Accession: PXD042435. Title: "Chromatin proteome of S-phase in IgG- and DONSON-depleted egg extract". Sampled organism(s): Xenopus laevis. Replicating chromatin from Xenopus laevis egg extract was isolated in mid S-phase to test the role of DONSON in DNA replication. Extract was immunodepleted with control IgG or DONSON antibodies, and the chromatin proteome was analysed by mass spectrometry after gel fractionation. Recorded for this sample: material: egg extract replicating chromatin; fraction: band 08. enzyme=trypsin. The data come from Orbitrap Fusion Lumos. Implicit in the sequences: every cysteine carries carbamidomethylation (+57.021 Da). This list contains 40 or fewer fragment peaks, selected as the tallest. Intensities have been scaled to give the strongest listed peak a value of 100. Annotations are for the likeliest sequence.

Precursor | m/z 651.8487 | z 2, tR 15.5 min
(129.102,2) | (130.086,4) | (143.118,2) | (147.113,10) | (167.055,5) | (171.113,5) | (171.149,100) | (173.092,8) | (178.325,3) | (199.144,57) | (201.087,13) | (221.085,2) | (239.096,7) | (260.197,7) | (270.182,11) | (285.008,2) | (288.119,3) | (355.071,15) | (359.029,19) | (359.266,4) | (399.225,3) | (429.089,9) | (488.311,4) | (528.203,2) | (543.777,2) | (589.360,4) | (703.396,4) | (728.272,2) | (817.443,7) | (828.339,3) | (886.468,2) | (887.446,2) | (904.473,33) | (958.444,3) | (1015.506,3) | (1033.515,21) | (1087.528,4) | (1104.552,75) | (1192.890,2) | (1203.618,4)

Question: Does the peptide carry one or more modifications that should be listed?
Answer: None.

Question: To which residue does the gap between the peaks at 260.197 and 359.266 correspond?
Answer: Gap: 99.069 | Match: valine (V) | Residue mass: 99.068

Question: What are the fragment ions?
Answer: 147.113 = y1 +K; 260.197 = y2 +I; 359.266 = y3 +V; 488.311 = y4 +E; 589.360 = y5 +T; 703.396 = y6 +N; 817.443 = y7 +N; 904.473 = y8 +S; 1033.515 = y9 +E; 1104.552 = y10 +A; 1203.618 = y11 +V; 199.144 = b2 +VV; 270.182 = b3 +A; 399.225 = b4 +E; 129.102 = y1-H2O; 130.086 = y1-NH3; 886.468 = y8-H2O; 887.446 = y8-NH3; 1015.506 = y9-H2O; 1087.528 = y10-NH3; 543.777 = y10-H2O 2+; 171.149 = a2; 143.118 = int VA-CO; 171.113 = int VA; 173.092 = int AE-CO; 201.087 = int AE; 288.119 = int AES

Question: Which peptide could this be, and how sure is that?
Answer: VVAESNNTEVIK
Confidence: confident, 99%